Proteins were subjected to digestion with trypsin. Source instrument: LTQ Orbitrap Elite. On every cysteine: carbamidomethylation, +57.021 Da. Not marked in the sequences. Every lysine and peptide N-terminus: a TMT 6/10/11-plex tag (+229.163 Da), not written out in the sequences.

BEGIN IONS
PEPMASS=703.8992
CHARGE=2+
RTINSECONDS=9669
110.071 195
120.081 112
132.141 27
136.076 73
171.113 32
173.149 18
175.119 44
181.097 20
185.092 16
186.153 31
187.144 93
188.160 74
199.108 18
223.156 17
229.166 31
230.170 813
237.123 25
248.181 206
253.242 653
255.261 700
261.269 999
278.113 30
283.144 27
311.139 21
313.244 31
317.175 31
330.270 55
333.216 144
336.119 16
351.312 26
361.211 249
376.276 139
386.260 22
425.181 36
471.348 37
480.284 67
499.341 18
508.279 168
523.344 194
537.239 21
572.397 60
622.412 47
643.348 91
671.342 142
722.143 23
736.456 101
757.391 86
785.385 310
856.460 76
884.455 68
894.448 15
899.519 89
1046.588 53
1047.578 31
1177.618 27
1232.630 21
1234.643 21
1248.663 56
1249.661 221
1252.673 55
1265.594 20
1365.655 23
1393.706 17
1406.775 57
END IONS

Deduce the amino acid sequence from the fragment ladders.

The precursor's neutral mass is 1405.784 Da, given m/z 703.8992 and charge 2+.

The y series is read from the C-terminus and starts from water plus a proton (19.018):
y1 376.276: +357.258 = K(+229.16)
y2 523.344: +147.068 = F
y3 622.412: +99.068 = V
y4 736.456: +114.044 = N
y5 899.519: +163.063 = Y
y6 1046.588: +147.069 = F
The gap from the last y ion to the whole peptide (MH+) is 360.20, which corresponds to M with the terminal +229.16

Beginning at a proton (1.007), read the b ions from the N-terminus:
b1 361.211: +360.204 = M with the terminal +229.16
b2 508.279: +147.068 = F
b3 671.342: +163.063 = Y
b4 785.385: +114.043 = N
b5 884.455: +99.070 = V
Going from the last b ion to the whole peptide (MH+ minus water): 504.33 = possibly F + K(+229.16) (order not shown)

The spectrum is assigned to MFYNVFK, calculated mass 1405.783 Da.

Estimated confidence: 99%
Labelled peaks: 376.276 = y1, 523.344 = y2, 622.412 = y3, 736.456 = y4, 899.519 = y5, 1046.588 = y6, 361.211 = b1, 508.279 = b2, 671.342 = b3, 785.385 = b4, 884.455 = b5, 333.216 = a1, 480.284 = a2, 643.348 = a3, 757.391 = a4, 856.460 = a5, 425.181 = internal FYN, 120.081 = immonium F, 136.076 = immonium Y, 230.170 = cleaved tag